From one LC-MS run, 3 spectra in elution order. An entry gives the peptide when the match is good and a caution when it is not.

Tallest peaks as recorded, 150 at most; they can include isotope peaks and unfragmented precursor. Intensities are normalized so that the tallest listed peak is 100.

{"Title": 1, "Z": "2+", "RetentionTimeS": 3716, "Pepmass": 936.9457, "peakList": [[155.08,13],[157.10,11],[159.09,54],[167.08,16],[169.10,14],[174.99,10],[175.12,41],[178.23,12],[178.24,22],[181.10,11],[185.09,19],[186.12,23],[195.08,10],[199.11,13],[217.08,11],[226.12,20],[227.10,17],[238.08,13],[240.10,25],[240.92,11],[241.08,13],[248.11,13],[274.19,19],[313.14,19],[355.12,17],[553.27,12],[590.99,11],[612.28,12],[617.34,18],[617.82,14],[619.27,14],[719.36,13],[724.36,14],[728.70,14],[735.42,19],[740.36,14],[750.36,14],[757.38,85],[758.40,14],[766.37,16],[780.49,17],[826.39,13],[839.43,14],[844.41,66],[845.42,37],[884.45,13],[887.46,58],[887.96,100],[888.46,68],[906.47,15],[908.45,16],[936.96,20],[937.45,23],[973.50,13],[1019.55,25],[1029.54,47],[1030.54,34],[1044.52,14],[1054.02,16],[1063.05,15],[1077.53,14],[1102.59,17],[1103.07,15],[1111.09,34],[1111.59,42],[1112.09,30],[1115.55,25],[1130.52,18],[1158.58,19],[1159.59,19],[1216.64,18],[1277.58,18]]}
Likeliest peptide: unknown

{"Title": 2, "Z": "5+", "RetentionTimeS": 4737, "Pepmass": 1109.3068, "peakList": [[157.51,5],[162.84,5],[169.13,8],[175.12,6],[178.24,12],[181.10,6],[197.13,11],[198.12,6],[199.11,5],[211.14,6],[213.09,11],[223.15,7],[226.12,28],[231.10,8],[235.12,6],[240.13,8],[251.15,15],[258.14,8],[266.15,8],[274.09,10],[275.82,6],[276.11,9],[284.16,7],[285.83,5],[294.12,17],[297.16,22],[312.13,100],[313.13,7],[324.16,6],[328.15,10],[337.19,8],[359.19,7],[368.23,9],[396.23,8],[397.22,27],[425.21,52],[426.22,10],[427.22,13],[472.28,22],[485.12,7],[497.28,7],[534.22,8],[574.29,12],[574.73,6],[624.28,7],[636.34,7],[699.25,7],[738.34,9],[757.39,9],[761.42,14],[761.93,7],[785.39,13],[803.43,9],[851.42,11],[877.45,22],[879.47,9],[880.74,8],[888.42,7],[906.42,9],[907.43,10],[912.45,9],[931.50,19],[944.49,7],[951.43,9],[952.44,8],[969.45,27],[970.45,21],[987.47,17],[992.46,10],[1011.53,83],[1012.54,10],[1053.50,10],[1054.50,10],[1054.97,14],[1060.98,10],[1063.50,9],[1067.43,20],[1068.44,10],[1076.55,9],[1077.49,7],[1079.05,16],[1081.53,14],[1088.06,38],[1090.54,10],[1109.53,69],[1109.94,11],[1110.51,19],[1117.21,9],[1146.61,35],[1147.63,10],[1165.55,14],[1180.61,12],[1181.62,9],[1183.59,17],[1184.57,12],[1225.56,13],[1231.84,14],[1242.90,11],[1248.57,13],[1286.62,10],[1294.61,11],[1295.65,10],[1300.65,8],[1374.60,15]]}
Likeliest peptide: no reliable match

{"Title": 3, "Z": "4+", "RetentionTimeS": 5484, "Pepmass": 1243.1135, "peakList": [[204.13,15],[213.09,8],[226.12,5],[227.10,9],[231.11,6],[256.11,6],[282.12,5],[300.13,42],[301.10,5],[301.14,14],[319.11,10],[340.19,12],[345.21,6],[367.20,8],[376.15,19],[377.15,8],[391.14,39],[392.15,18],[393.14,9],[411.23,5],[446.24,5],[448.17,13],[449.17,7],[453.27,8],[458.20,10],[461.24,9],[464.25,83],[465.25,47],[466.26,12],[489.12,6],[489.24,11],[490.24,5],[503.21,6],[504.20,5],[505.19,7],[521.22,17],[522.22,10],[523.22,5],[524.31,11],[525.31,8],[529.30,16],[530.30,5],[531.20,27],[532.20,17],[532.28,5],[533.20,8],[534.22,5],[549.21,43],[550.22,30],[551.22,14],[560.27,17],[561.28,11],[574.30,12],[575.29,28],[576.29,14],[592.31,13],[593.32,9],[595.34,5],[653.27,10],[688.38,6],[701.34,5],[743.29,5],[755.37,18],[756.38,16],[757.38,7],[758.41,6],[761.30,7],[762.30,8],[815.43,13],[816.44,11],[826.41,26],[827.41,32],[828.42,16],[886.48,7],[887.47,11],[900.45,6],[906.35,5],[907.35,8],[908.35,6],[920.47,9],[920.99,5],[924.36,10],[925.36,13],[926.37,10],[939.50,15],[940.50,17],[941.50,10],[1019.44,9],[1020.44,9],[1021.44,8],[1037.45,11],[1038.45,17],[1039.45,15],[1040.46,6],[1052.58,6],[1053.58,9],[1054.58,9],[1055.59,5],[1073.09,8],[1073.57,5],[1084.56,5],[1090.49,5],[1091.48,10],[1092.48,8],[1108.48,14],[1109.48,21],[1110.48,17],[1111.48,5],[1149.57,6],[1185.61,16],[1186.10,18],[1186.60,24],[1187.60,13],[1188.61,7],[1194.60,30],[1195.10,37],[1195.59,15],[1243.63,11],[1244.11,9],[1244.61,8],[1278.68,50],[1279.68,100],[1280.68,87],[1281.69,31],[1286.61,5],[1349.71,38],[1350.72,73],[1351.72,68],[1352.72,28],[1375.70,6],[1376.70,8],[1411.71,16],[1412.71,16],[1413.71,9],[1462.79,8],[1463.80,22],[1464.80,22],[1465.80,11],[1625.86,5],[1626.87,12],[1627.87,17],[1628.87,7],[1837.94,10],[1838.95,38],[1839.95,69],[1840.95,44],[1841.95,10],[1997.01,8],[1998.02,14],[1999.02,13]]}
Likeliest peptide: no reliable match

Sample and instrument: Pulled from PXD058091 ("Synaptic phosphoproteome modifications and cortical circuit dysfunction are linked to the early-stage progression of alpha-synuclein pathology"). The sample originates from Mus musculus. Experimental condition: strain: C57; material: sensorimotor cortex homogenate; treatment: monomeric alpha-synuclein (control); time: 3 months post-injection; extract: phosphopeptide enrichment (PolyMAC). Peptides were generated by digestion with trypsin. Note that the data were acquired on Orbitrap Fusion Lumos with HCD fragmentation.